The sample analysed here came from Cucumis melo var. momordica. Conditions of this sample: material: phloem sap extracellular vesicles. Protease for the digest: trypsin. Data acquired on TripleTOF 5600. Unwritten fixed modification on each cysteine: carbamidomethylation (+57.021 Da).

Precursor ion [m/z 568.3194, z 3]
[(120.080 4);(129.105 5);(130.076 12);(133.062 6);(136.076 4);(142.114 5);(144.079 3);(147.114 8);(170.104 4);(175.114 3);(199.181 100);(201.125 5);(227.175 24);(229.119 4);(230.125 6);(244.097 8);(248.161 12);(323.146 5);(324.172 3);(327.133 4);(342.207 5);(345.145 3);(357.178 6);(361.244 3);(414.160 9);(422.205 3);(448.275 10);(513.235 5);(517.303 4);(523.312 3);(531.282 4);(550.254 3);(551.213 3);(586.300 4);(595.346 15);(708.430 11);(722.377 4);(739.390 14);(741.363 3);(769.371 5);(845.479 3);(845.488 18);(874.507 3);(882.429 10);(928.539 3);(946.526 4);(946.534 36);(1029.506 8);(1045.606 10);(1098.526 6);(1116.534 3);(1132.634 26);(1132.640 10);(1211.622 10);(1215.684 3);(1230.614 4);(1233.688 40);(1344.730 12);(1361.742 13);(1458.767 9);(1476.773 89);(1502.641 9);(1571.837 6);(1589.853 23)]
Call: LLDQTSVTHLFSITK
Assignment confidence: very high, 99%
Modified residues: none
Formula: C77H127N19O24
Intensity explained: 71%
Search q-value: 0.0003
Species: Cucumis melo
Annotation:
ion	m/z
y1+ +K	147.11
y2+ +T	248.16
y3+ +I	361.24
y4+ +S	448.28
y5+ +F	595.35
y6+ +L	708.43
y7+ +H	845.49
y8+ +T	946.53
y9+ +V	1045.61
y9++	523.31
y10+ +S	1132.63
y11+ +T	1233.69
y12+ +Q	1361.74
y13+ +D	1476.77
y14+ +L	1589.85
b2+ +LL	227.18
b3+ +D	342.21
y11-H2O+	1215.68
y12-NH3+	1344.73
y13-H2O+	1458.77
y14-H2O+	1571.84
a2+	199.18
internal-VT	201.13
internal-LD	229.12
internal-LDQ	357.18
imm F	120.08